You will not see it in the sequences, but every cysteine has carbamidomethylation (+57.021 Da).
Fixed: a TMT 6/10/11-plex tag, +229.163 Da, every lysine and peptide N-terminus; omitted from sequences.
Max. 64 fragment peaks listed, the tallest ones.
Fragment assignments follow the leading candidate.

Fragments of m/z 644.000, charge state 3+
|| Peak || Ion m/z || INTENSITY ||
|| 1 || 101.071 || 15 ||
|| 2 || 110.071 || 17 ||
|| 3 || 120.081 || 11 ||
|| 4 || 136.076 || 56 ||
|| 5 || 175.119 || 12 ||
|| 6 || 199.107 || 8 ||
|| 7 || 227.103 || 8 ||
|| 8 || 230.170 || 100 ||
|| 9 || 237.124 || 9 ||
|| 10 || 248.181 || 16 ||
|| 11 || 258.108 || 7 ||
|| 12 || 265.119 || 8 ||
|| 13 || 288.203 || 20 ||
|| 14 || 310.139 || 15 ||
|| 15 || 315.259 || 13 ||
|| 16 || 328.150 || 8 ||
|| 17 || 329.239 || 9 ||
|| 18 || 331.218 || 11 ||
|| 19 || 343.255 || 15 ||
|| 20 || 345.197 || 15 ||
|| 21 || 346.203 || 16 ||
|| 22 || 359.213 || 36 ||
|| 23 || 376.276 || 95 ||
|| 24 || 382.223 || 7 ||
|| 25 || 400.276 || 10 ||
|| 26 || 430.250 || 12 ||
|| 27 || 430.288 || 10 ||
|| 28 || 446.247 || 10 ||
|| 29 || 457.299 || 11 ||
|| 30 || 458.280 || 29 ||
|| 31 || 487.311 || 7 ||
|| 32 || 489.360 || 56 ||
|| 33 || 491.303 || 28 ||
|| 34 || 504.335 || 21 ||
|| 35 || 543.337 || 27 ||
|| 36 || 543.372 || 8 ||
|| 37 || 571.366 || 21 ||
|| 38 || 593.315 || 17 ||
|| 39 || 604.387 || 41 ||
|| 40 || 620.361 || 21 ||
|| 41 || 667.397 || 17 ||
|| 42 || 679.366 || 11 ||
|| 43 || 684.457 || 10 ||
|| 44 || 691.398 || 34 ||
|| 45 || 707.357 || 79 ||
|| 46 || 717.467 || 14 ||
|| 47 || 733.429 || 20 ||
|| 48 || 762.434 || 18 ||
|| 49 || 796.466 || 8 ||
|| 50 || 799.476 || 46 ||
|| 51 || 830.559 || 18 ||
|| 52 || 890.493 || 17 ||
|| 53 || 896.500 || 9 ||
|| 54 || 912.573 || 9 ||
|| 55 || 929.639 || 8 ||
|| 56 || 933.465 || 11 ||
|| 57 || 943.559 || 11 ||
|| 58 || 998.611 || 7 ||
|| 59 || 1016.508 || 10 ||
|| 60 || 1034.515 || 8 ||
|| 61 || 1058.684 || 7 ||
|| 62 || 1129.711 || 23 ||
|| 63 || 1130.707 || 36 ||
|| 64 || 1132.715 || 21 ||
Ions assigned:
intact tag: 230.170
y1: 376.276
b4: 707.357
imm(Y): 136.076
y3: 604.387
b1: 359.213
y2: 491.303
y4: 733.429
b3: 593.315
int. PET-H2O: 310.139
a1: 331.218
imm(F): 120.081
a4: 679.366
b2: 446.247
y5: 896.500
int. PET: 328.150
Peptide call: ESFNPETYELDK
Reliability: 99%
Elemental formula: C81[13C]8H134N16[15N]2O29; Calculated monoisotopic mass: 1928.9773 Da; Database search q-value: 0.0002; From protein: Selenide, water dikinase 1 (Sephs1, A6JLZ9); Neutral mass: 1928.978 Da

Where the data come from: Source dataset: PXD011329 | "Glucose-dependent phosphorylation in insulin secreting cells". The specimen is from Rattus norvegicus. Sample details: strain: INS-1E; material: cell lysate; medium: Krebs-Ringer bicarbonate HEPES buffer; multiplexed conditions: high glucose 16.7 mM and low glucose 2.5 mM at 5, 30 and 60 min. Proteins were subjected to digestion with trypsin. Run on LTQ Orbitrap Elite.